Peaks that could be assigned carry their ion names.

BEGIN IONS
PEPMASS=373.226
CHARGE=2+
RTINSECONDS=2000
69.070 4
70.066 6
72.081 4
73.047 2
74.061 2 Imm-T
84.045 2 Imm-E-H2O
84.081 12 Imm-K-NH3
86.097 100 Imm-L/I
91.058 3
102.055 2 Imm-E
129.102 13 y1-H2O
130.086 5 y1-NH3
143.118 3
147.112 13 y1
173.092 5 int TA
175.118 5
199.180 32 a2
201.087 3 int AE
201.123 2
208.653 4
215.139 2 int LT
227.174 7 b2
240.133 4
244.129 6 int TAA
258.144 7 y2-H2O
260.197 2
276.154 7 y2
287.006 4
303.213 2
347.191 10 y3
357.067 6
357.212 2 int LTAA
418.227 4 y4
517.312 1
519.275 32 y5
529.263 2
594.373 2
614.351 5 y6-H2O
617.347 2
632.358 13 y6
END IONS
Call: ILTAAEK
ID confidence: 99%
PTMs: none; Share of listed intensity explained: 83%; Species: Saccharomyces cerevisiae; Observed mass: 744.437 Da; Residues the ladder does not order: none

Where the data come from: The sample was obtained from Saccharomyces cerevisiae. The study tests an affinity resin built from a high-affinity ubiquitin-binding domain (OtUBD) for enriching ubiquitylated proteins from budding yeast lysates. One experiment compares OtUBD resin with a control resin under native and denaturing lysis. A second compares OtUBD-enriched ubiquitylomes of wild-type yeast with E3 ligase deletion strains (bre1Δ, pib1Δ) by label-free quantitation. Conditions of this sample: material: whole cell lysate, affinity pulldown eluate; medium: YPD; time: mid-exponential phase. Enzyme used for proteolysis: trypsin. The measurements were made on Q Exactive.